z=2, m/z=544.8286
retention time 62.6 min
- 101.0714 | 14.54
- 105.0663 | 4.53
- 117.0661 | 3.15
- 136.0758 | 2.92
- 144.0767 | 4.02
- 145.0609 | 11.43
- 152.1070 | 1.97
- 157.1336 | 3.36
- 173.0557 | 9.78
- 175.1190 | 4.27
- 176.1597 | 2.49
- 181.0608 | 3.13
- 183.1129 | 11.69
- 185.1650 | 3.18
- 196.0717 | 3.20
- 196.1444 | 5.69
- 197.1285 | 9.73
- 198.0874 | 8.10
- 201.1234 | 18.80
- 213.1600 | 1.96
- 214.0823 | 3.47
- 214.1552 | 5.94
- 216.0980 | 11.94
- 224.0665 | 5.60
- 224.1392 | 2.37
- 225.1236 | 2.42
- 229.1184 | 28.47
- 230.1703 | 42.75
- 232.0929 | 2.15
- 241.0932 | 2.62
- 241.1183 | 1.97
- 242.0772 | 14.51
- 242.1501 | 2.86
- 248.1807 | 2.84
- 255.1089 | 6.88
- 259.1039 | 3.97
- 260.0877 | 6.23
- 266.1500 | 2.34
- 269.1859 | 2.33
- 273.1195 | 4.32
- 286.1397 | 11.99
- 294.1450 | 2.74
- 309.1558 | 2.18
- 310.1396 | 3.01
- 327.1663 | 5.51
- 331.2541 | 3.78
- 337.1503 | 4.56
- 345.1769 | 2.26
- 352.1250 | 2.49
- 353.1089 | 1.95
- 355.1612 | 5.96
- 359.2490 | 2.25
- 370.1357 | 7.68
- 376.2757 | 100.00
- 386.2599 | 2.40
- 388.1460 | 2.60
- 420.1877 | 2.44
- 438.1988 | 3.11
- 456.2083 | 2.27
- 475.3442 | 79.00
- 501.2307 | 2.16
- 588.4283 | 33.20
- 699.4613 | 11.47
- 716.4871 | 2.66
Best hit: LDGSQLVK[TMT6plex]
Estimated probability: 99%
Modified residues: a TMT 6/10/11-plex tag on K8
Molecular formula: C45[13C]4H86N11[15N]O15
Mass error: -1.3 ppm
Backbone bonds with an ion: 6 of 7
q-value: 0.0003
Neutral mass: 1087.643 Da
Residues whose order the peaks leave open: L1-D2
Peak labels: 101.0714: imm(Q), 117.0661: int. GS-CO, 145.0609: int. GS, 173.0557: int. DG, 185.1650: int. LV-CO, 198.0874: int. SQ-H2O, 201.1234: a2+, 213.1600: int. LV, 214.1552: int. QL-CO, 216.0980: int. SQ, 229.1184: b2+, 230.1703: tag ion, 242.0772: int. DGS-H2O, 242.1501: int. QL, 255.1089: int. GSQ-H2O, 260.0877: int. DGS, 273.1195: int. GSQ, 286.1397: b3+, 355.1612: b4-H2O+, 359.2490: y1-NH3+, 376.2757: y1+, 388.1460: int. DGSQ, 475.3442: y2+, 501.2307: b5+, 588.4283: y3+, 699.4613: y4-NH3+, 716.4871: y4+

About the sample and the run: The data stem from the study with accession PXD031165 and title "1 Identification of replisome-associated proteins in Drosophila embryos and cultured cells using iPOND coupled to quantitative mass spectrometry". The sample was obtained from Drosophila melanogaster. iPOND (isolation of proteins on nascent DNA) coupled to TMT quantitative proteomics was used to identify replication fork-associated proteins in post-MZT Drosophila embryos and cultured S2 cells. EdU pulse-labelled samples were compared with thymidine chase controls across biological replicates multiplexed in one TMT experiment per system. Sample conditions: material: whole embryos; time: 3-5 h after egg laying (post-MZT); extract: iPOND streptavidin pull-down of EdU-labelled nascent chromatin; multiplexed conditions: EdU pulse and thymidine chase replicates. Proteins were cut into peptides with trypsin. The data were collected using HCD fragmentation.